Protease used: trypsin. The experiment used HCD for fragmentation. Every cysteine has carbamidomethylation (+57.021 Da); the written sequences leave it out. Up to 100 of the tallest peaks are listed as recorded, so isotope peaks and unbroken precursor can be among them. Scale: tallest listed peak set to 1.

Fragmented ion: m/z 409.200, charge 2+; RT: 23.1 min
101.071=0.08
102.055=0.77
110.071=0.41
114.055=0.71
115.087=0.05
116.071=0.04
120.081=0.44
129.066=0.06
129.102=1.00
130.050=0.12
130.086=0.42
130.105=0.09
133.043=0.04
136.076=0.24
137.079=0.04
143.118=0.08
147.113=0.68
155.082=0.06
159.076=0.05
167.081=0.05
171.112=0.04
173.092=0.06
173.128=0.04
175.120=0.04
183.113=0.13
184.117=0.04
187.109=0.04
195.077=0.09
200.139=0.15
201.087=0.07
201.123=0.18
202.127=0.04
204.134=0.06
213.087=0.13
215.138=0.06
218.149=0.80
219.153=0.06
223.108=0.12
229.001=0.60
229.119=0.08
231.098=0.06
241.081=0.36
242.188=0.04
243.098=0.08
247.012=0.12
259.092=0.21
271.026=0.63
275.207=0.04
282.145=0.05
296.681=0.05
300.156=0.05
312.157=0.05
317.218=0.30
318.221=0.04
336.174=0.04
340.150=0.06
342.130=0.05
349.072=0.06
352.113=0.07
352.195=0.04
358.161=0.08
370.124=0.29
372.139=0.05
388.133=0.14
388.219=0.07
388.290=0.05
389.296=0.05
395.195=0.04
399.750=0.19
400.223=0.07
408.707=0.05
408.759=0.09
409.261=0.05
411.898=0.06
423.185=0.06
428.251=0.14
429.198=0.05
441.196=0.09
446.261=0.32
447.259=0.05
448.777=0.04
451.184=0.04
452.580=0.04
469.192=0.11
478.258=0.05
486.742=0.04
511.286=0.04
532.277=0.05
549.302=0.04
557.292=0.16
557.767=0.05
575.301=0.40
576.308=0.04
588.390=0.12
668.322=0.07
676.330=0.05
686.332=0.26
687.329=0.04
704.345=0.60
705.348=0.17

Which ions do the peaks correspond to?
147.113 (y1 +K); 218.149 (y2 +A); 317.218 (y3 +V); 446.261 (y4 +E); 575.301 (y5 +E); 704.345 (y6 +E); 114.055 (b1 +[Acetyl]-A); 243.098 (b2 +E); 372.139 (b3 +E); 129.102 (y1-H2O); 130.086 (y1-NH3); 200.139 (y2-H2O); 201.123 (y2-NH3); 428.251 (y4-H2O); 557.292 (y5-H2O); 686.332 (y6-H2O); 282.145 (internal EVA-H2O); 300.156 (internal EVA); 340.150 (internal EEV-H2O); 358.161 (internal EEV); 370.124 (internal EEE-H2O); 388.133 (internal EEE); 429.198 (internal EEVA); 102.055 (E immonium); 130.105 (y1-H2O isotope); 202.127 (y2-NH3 isotope); 219.153 (y2 isotope); 318.221 (y3 isotope); 576.308 (y5 isotope); 687.329 (y6-H2O isotope); 705.348 (y6 isotope)

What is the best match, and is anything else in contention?
[Acetyl]-AEEEVAK 0.99

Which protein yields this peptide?
Rabankyrin-5 (ANKFY1, Q9P2R3), residues 2 to 8.

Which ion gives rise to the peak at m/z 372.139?
The peak at m/z 372.139 belongs to b3, i.e. the first 3 residues (AEE), charge 1+.

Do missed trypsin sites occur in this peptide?
Missed cleavages: none.

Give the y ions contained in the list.
y1, y2, y3, y4, y5 and y6.